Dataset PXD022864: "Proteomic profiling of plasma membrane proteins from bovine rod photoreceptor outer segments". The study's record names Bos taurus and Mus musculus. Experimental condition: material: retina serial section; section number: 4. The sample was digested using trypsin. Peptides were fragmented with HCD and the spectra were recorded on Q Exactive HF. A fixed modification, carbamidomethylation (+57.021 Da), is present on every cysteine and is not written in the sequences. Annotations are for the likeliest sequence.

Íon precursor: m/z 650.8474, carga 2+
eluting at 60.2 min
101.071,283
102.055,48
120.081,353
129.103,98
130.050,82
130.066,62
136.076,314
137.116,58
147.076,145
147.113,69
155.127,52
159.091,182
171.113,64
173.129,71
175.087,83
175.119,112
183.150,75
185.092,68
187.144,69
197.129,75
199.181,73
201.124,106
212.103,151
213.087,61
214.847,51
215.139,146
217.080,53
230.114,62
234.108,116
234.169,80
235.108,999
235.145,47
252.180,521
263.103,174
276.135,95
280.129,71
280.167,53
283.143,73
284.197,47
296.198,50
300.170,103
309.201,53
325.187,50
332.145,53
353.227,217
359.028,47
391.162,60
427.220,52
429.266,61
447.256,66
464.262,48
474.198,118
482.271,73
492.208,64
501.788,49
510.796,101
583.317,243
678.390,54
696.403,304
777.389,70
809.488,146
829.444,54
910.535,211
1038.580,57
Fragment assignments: 155.127 = y1, 252.180 = y2, 353.227 = y3, 482.271 = y4, 583.317 = y5, 696.403 = y6, 809.488 = y7, 910.535 = y8, 263.103 = b2, 391.162 = b3, 492.208 = b4, 137.116 = y1-H2O, 234.169 = y2-H2O, 464.262 = y4-H2O, 678.390 = y6-H2O, 447.256 = y8-NH3^2, 510.796 = y9-H2O^2, 474.198 = b4-H2O, 235.108 = a2, 187.144 = internal TL-CO, 197.129 = internal TL-H2O, 212.103 = internal QT-H2O, 215.139 = internal TL, 230.114 = internal QT, 276.135 = internal FQ, 332.145 = internal TET, 101.071 = Q immonium, 102.055 = E immonium, 120.081 = F immonium
Proposed peptide: DFQTLLTETPK(+8)
Estimated confidence: 0.99
Modified residues: a heavy SILAC label on K11
Chemical formula: C52[13C]6H93N11[15N]2O20
Share of listed intensity explained: 64%
Taxon: Mus musculus
Residues the ladder does not order: D1-F2